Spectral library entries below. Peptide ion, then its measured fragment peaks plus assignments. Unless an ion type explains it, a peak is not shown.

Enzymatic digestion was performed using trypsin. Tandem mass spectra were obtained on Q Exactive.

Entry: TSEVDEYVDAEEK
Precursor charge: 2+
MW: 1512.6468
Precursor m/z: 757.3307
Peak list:
129.102: 16.3 y1-18
130.086: 8.0 y1-17
136.075: 18.7 imm. Y
147.113: 10.6 y1
161.092: 50.8 a2
171.076: 81.1 b2-18
173.094: 4.4 internal-AE-28
189.087: 55.3 b2
199.071: 15.7 internal-SE-18
201.086: 8.8 internal-AE
201.122: 28.1 internal-EV-28
211.109: 7.9 internal-EV-18
215.102: 8.5 internal-VD
217.082: 35.1 internal-SE
229.119: 6.9 internal-EV
245.076: 30.3 internal-DE
258.145: 23.5 y2-18
276.156: 30.5 y2
293.112: 8.4 internal-EY
300.119: 100.0 b3-18
316.113: 17.4 internal-DAE
316.147: 11.5 internal-SEV
318.129: 32.3 b3
326.134: 12.2 internal-EVD-18
344.143: 13.4 internal-EVD
378.168: 8.2 internal-YVD
387.186: 20.0 y3-18
405.197: 14.5 y3
408.139: 20.8 internal-DEY
476.236: 44.6 y4
507.208: 14.3 internal-VDEY
573.252: 5.3 y5-18
591.262: 56.1 y5
690.331: 33.0 y6
853.395: 38.5 y7
982.432: 21.5 y8
1097.460: 55.0 y9
1196.533: 23.2 y10
1325.567: 8.3 y11
Conf.: 0.99